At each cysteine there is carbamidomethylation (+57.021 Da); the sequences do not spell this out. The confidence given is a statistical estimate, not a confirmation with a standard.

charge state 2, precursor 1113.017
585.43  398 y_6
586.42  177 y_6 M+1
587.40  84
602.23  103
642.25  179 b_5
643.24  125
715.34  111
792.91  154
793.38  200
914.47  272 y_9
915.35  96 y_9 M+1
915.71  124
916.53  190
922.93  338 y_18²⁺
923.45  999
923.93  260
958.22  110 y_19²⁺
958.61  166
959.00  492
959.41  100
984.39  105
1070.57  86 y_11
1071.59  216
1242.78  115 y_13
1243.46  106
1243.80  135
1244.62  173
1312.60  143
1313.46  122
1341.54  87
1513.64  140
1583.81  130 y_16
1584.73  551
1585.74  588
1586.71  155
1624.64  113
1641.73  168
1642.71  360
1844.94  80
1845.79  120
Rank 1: YFAPYPEDGDGVSIEPLNGGK, 0.90
Chemical formula: C101H145N23O34
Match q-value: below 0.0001
Protein match: EF-hand domain-containing protein (AB1Y20_013672, A0AB34IHZ3)
Position in protein: 396-416

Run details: The sample was sourced from Prymnesium parvum. Sample details: strain: 12B1; material: lyophilized cell pellet; extract: tryptic peptides (urea/SDS lysate). Digestion of the proteins employed trypsin. Mass spectrometer: Orbitrap Fusion. Fragmentation method: CID. MS2 resolution: low (0.5 m/z tolerance).